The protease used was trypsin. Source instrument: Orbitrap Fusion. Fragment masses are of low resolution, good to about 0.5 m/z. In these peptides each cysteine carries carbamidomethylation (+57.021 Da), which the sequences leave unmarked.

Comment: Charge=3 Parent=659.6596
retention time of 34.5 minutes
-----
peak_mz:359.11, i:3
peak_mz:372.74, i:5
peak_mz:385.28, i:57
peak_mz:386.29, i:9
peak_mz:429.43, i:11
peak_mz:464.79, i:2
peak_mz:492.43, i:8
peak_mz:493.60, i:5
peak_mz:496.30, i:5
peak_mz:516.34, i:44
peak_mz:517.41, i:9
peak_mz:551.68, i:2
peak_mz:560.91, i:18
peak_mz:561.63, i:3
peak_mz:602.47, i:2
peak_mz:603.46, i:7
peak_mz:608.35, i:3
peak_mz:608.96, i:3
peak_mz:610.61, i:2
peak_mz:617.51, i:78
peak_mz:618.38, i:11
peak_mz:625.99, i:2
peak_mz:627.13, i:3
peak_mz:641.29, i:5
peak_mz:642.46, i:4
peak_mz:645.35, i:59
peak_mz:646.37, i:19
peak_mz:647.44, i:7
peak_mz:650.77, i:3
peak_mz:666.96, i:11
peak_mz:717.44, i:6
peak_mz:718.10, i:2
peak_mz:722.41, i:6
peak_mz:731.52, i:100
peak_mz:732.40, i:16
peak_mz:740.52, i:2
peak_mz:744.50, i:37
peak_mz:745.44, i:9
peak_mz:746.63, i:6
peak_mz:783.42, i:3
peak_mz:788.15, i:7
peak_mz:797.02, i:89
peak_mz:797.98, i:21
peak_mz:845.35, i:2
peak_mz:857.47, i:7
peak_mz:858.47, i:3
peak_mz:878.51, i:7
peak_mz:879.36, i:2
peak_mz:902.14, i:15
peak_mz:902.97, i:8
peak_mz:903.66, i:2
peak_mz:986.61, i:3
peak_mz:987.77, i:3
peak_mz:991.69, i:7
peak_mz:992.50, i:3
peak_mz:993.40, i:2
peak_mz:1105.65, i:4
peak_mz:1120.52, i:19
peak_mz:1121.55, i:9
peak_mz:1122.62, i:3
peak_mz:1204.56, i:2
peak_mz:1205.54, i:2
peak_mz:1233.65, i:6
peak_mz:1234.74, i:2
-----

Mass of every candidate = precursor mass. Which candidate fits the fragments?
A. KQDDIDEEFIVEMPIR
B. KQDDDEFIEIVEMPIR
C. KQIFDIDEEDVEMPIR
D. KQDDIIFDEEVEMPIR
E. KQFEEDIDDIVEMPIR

Best fit: B
Matching b and y ions: 17 for A, 22 for B, 14 for C, 13 for D and 17 for E.

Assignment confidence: 99%
Peak identities: y6²⁺ at 372.74 | y3 at 385.28 | y3 13C at 386.29 | y7²⁺ at 429.43 | b8²⁺ at 496.30 | y4 at 516.34 | y4 13C at 517.41 | b9²⁺ at 560.91 | b10-H2O²⁺ at 608.35 | b10²⁺ at 617.51 | y5 at 645.35 | y5 13C at 646.37 | b11²⁺ at 666.96 | b12-H2O²⁺ at 722.41 | b12²⁺ at 731.52 | y6 at 744.50 | y6 13C at 745.44 | b13²⁺ at 797.02 | y7 at 857.47 | y7 13C at 858.47 | b7 at 878.51 | b7 13C at 879.36 | b15²⁺ at 902.14 | y8 at 986.61 | b9 at 1120.52 | b9 13C at 1121.55 | b10 at 1233.65 | b10 13C at 1234.74